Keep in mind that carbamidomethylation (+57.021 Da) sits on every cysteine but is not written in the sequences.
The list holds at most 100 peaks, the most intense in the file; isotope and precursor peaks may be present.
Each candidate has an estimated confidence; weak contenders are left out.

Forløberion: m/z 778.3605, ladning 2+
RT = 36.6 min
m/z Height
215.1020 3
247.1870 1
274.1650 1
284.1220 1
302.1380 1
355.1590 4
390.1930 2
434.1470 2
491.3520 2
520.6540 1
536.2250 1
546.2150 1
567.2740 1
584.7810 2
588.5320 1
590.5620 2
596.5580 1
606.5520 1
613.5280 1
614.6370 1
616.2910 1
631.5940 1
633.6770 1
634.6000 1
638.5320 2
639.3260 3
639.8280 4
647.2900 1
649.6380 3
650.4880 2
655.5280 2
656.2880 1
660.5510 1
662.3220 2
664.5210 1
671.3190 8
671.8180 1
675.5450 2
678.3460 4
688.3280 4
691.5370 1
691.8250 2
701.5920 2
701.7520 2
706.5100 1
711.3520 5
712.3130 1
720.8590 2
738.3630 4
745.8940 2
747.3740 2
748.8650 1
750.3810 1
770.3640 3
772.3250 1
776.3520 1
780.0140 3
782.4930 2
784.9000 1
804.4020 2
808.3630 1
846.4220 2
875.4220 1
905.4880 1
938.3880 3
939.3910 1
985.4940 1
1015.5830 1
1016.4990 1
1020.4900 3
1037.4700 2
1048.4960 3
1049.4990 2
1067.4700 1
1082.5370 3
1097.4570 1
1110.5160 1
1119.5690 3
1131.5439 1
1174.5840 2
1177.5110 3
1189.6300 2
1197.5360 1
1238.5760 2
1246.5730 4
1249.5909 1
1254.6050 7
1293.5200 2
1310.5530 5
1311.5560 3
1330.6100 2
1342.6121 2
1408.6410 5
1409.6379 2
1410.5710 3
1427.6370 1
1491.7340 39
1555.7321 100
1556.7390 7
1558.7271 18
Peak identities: b2+ at 215.1020, b3-H2O+ at 284.1220, b3+ at 302.1380, b4-H2O+ at 355.1590, b5+ at 536.2250, y12-CH4SO++ at 639.3260, y12-H2O++ at 662.3220, y12++ at 671.3190, y12++ iso1 at 671.8180, y6+ at 678.3460, y13++ at 720.8590, y8+ at 905.4880, y9+ at 1020.4900, b10+ at 1048.4960, b10+ iso1 at 1049.4990, y10-CH4SO+ at 1119.5690, b11-H2O+ at 1177.5110, y11+ at 1254.6050, b12-NH3+ at 1293.5200, b12+ at 1310.5530, b12+ iso1 at 1311.5560, parent+ at 1555.7321, parent+ iso1 at 1556.7390
Top hit: DVSAYDRAGLM(ox)DVK, 90%
PTMs: oxidation on M11 | Chemical formula: C65H106N18O24S | Calculated mass: 1554.7348 Da | Precursor neutral mass: 1554.706 Da

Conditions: Protease for the digest: trypsin. Data were collected on timsTOF Pro.